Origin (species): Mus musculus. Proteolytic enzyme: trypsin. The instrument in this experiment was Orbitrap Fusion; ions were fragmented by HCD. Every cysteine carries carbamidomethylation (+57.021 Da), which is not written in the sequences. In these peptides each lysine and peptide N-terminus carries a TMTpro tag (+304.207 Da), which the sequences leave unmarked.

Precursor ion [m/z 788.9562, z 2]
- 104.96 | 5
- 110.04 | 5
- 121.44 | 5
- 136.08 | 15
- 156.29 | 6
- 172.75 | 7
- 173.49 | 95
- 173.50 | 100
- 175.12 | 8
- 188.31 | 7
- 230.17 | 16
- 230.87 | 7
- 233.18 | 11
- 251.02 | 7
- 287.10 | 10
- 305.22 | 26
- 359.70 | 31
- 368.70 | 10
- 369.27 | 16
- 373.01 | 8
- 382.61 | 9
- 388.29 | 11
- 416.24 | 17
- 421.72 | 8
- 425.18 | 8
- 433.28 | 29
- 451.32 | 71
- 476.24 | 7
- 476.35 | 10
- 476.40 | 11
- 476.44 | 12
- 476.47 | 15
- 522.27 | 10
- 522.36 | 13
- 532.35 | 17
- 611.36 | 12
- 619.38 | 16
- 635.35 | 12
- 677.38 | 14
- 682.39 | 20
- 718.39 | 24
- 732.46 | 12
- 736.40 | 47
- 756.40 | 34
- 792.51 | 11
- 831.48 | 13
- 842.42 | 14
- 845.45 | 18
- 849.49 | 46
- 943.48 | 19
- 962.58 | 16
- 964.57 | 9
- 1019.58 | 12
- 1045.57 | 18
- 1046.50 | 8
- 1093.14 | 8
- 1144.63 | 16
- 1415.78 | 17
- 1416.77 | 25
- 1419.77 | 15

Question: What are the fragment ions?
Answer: whole tag 305.22; b1 433.28; y1 451.32; b2 532.35; y2 611.36; b3 619.38; b4 732.46; y4 845.45; y6 1045.57; y7 1144.63

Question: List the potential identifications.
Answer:
#1 QVSISFCK, 0.99
Probably mixed in: GCITIIGGGDTATCCAK (3+), giving b2 522.27; y2 522.36; b3 635.35; y3 682.39; b4 736.40; y4 842.42; b5 849.49; b7 1019.58